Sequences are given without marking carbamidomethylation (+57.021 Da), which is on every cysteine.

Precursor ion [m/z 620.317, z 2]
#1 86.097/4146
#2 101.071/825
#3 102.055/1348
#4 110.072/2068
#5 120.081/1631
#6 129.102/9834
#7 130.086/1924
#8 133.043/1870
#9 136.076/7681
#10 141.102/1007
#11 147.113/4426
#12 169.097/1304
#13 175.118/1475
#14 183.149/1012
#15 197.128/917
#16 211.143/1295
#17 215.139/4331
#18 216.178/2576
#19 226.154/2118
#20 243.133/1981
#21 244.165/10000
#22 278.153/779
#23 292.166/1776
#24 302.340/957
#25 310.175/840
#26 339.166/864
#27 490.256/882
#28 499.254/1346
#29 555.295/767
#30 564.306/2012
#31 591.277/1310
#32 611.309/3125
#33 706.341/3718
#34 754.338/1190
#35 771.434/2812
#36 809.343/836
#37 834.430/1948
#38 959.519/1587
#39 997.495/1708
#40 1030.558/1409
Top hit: ELYKGEFEPK
Estimated confidence: confident
Other candidates: n/a
Calculated monoisotopic mass: 1238.6183 Da; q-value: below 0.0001; Stretches of unproven order: E1-L2, G5-E8
What each peak is:
#1 86.097/4146 <imm. L/I>
#2 101.071/825 <none>
#3 102.055/1348 <a_1>
#4 110.072/2068 <none>
#5 120.081/1631 <imm. F>
#6 129.102/9834 <y_1-H2O>
#7 130.086/1924 <y_1-NH3>
#8 133.043/1870 <none>
#9 136.076/7681 <imm. Y>
#10 141.102/1007 <none>
#11 147.113/4426 <y_1>
#12 169.097/1304 <none>
#13 175.118/1475 <none>
#14 183.149/1012 <none>
#15 197.128/917 <none>
#16 211.143/1295 <none>
#17 215.139/4331 <a_2>
#18 216.178/2576 <none>
#19 226.154/2118 <y_2-H2O>
#20 243.133/1981 <b_2>
#21 244.165/10000 <y_2>
#22 278.153/779 <none>
#23 292.166/1776 <int YK>
#24 302.340/957 <none>
#25 310.175/840 <none>
#26 339.166/864 <none>
#27 490.256/882 <none>
#28 499.254/1346 <y_8²⁺>
#29 555.295/767 <none>
#30 564.306/2012 <none>
#31 591.277/1310 <none>
#32 611.309/3125 <precursor-H2O²⁺>
#33 706.341/3718 <y_6>
#34 754.338/1190 <none>
#35 771.434/2812 <none>
#36 809.343/836 <none>
#37 834.430/1948 <y_7>
#38 959.519/1587 <none>
#39 997.495/1708 <y_8>
#40 1030.558/1409 <none>

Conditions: Organism of origin: Giardia duodenalis assemblage B. Sample details: strain: WBC6; material: trophozoites; genotype: wild type (untransfected); medium: modified TYI-S-33. The peptides come from proteins digested with trypsin. These are HCD spectra acquired on Q Exactive HF.